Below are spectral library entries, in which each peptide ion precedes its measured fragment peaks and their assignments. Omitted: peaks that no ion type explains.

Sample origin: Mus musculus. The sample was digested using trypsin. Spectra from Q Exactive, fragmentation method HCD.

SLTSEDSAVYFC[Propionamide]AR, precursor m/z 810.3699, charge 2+
> 730.331 999 (y5)
> 173.128 935 (a2)
> 1102.496 774 (y9)
> 829.400 655 (y6)
> 987.468 633 (y8)
> 201.122 598 (b2)
> 1318.573 503 (y11)
> 900.439 429 (y7)
> 567.269 385 (y4)
> 1231.538 310 (y10)
> 420.200 260 (y3)
> 1419.611 256 (y12)
> 302.170 206 (b3)
> 175.118 198 (y1)
> 171.075 179 (TS-H2O internal)
> 189.086 168 (TS internal)
> 284.159 139 (b3-H2O)
> 433.157 131 (TSED internal)
> 300.118 122 (TSE-H2O internal)
> 215.138 121 (LT internal)
> 161.092 107 (TS-CO internal)
> 217.081 105 (SE internal)
> 246.155 103 (y2)
> 332.109 93 (SED internal)
> 187.144 93 (LT-CO internal)
> 371.191 82 (b4-H2O)
> 1084.486 80 (y9-H2O)
> 199.071 79 (SE-H2O internal)
> 136.075 75 (immonium Y)
> 500.233 75 (b5-H2O)
> 1213.531 68 (y10-H2O)
> 120.081 67 (immonium F)
> 1300.555 62 (y11-H2O)
> 403.175 60 (y3-NH3)
> 318.128 55 (TSE internal)
> 713.306 46 (y5-NH3)
Confidence in the match: 90%

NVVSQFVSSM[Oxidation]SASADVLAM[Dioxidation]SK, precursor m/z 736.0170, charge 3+
> 186.123 999 (a2)
> 214.118 602 (b2)
> 953.457 454 (y9)
> 468.212 404 (y4)
> 581.294 340 (y5)
> 680.361 263 (y6)
> 216.097 247 (SQ internal)
> 313.186 245 (b3)
> 795.389 226 (y7)
> 866.427 221 (y8)
> 363.165 212 (SQF internal)
> 462.232 200 (VSQF internal)
> 397.173 200 (y3)
> 1111.525 188 (y11)
> 234.143 184 (y2)
> 1024.499 162 (y10)
> 169.097 156 (VS-H2O internal)
> 675.346 130 (b6)
> 235.074 112 (SM[Oxidation] internal)
> 187.107 103 (VS internal)
> 157.133 99 (LA-CO internal)
> 274.101 94 (SAD internal)
> 348.155 83 (LAM[Dioxidation] internal)
> 159.075 77 (SA internal)
> 185.127 71 (LA internal)
Confidence in the match: 90%